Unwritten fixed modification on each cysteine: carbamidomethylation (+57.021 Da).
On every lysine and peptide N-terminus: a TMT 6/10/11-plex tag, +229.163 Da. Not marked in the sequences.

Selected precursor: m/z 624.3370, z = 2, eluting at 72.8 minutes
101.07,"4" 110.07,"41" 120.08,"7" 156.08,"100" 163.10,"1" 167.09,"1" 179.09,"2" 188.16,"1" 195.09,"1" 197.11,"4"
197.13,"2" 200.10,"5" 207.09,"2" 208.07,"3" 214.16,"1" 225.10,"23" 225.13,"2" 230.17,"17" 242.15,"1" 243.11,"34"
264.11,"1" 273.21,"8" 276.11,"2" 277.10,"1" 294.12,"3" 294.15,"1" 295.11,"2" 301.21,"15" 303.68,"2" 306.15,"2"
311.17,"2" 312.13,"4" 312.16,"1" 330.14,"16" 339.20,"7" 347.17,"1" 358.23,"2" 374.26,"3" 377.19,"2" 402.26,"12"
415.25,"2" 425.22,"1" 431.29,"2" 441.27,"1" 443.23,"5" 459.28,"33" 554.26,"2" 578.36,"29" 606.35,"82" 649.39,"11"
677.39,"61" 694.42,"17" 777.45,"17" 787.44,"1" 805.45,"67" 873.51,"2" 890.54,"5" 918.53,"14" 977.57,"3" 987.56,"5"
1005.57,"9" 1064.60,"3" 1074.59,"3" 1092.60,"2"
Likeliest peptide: ATGFAQLSSH
Confidence in the match: confident, 99%
Lower-ranked matches: none in contention
PTMs: only the fixed ones
Elemental formula: C52[13C]4H87N14[15N]O17
Calculated mass: 1246.6509 Da
Precursor error: +6.9 ppm
Intensity explained: 91%
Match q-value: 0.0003
Protein: Pyruvate:ferredoxin oxidoreductase (Dhaf_0054, B8FY18)
Residues: 134-143
Organism: Desulfitobacterium hafniense
Neutral mass: 1246.659 Da
Termini: one end was not made by the enzyme
Order taken from the database: none
Explained peaks: 101.07 (Imm-Q); 110.07 (Imm-H); 120.08 (Imm-F); 156.08 (y1); 200.10 (internal AQ); 214.16 (internal QL-CO); 225.10 (y2-H2O); 230.17 (intact tag); 242.15 (internal QL); 243.11 (y2); 273.21 (a1); 301.21 (b1); 306.15 (internal TGF); 312.13 (y3-H2O); 330.14 (y3); 347.17 (internal FAQ); 374.26 (a2); 377.19 (internal TGFA); 402.26 (b2); 425.22 (y4-H2O); 431.29 (a3); 441.27 (b3-H2O); 443.23 (y4); 459.28 (b3); 554.26 (y5-NH3); 578.36 (a4); 606.35 (b4); 649.39 (a5); 677.39 (b5); 777.45 (a6); 787.44 (b6-H2O); 805.45 (b6); 890.54 (a7); 918.53 (b7); 977.57 (a8); 987.56 (b8-H2O); 1005.57 (b8); 1064.60 (a9); 1074.59 (b9-H2O); 1092.60 (b9)

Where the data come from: The biological source of the sample is Desulfitobacterium hafniense DCB-2. Experimental condition: strain: DCB-2; material: cells; extract: OFF-Gel peptide fraction; fraction: 10. Peptides were produced with trypsin as the protease. The instrument was Orbitrap Fusion Lumos, and the fragmentation method was HCD.